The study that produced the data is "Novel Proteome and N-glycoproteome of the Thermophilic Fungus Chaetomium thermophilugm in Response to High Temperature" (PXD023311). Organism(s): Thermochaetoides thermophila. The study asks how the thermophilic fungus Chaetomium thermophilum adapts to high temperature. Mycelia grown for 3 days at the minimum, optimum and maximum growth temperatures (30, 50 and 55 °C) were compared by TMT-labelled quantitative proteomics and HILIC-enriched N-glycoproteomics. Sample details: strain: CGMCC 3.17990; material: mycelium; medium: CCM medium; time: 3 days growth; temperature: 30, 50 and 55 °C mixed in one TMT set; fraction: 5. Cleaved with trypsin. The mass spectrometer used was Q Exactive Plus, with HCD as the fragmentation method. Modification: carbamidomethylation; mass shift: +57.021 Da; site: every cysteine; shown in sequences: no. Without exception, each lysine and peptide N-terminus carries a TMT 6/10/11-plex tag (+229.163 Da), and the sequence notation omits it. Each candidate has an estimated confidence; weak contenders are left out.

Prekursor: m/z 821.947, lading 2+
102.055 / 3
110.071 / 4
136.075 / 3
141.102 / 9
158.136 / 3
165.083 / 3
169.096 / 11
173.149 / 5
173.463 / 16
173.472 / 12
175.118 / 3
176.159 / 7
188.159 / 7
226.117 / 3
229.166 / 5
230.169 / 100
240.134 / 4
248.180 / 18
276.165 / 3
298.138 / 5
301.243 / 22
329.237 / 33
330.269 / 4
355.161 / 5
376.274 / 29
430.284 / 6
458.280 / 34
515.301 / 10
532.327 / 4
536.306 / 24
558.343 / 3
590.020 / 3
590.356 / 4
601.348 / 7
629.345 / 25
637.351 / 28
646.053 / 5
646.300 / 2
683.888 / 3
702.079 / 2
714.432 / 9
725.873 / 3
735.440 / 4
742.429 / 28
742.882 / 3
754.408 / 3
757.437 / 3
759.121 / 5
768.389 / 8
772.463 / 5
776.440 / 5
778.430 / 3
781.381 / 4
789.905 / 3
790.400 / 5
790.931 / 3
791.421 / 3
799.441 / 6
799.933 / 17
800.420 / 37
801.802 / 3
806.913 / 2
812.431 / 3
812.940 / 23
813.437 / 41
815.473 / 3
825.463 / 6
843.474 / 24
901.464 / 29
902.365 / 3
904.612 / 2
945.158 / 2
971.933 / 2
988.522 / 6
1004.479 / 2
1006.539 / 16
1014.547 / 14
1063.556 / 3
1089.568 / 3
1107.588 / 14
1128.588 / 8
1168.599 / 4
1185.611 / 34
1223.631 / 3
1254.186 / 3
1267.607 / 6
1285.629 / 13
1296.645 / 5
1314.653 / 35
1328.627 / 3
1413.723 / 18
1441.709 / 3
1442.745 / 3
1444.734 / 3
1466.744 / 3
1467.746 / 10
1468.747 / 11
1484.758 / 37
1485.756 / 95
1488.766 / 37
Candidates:
1. VEGNLTYTCK (confidence 0.99)
Modifications: only the fixed ones
Theoretical neutral mass: 1641.8802 Da
Protein: Eukaryotic translation initiation factor eIF1a-like protein (CTHT_0037070, G0S7P5)
Protein's organism: Chaetomium thermophilum
Neutral mass: 1641.879 Da
Order not shown by the fragments: none
Peak labels: y(1) 376.27; y(2) 536.31; y(3) 637.35; y(4) 800.42; y(5) 901.46; y(6) 1014.55; y(7) 1128.59; y(8) 1185.61; y(9) 1314.65; b(1) 329.24; b(2) 458.28; b(3) 515.30; b(4) 629.35; b(5) 742.43; b(6) 843.47; b(7) 1006.54; b(8) 1107.59; b(9) 1267.61; y(9)-H2O 1296.65; b(6)-H2O 825.46; b(7)-H2O 988.52; b(8)-H2O 1089.57; a(1) 301.24; a(2) 430.28; a(4) 601.35; a(5) 714.43; precursor-H2O++ 812.94; precursor-NH3++ 813.44; imm E 102.06; imm Y 136.08; whole tag 230.17